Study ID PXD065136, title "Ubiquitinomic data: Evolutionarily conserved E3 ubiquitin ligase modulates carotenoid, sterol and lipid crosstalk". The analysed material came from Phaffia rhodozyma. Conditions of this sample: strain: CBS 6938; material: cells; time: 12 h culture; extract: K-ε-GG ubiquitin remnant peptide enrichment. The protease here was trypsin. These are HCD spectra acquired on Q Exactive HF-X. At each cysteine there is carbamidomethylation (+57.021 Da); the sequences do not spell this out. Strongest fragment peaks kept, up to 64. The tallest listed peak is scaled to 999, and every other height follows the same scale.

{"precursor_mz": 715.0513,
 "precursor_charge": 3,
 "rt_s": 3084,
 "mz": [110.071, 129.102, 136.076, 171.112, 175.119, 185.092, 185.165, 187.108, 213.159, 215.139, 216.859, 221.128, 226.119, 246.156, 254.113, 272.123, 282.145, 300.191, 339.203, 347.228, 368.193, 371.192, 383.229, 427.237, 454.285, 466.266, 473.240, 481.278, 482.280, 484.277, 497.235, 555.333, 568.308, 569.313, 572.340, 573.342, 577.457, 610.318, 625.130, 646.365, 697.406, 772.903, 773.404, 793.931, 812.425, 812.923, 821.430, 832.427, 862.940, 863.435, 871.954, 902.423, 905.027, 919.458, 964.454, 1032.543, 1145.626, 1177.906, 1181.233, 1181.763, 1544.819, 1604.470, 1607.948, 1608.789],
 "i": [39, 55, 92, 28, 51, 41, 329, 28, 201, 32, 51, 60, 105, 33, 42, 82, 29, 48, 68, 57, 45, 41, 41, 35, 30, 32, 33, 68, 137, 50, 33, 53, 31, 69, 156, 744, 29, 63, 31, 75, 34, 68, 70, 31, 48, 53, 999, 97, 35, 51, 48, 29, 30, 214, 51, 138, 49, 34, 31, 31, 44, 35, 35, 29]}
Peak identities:
ion	m/z
y1	175.119
y2	246.156
y5	646.365
y7	832.427
y8	919.458
y9	1032.543
y10	1145.626
y14^2+	772.903
y15^2+	821.430
y16^2+	871.954
b2	213.159
b3	300.191
y8-NH3	902.423
y15-H2O^2+	812.425
y15-NH3^2+	812.923
y16-NH3^2+	863.435
b4-H2O	383.229
b5-H2O	484.277
a2	185.165
int(PS)	185.092
int(VS)	187.108
int(PSS-H2O)	254.113
int(PSS)	272.123
int(PPS)	282.145
int(PPSSQ)	497.235
int(PPSSQI)	610.318
y14^2+ M+1	773.404
Top hit: IVSTTPPSSQILSGEGK[GG]TAR
How sure: 99%
Lower-ranked matches: n/a
Modified residues: a diglycine remnant of ubiquitin on K17
Elemental formula: C90H155N27O33
Theoretical neutral mass: 2142.1281 Da
Error: +1.9 ppm
Explained intensity: 54%
Bonds covered: 12 of 19
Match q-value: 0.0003
From protein: non-specific serine/threonine protein kinase (A0A0F7ST32)
Organism: Phaffia rhodozyma
Measured neutral mass: 2142.132 Da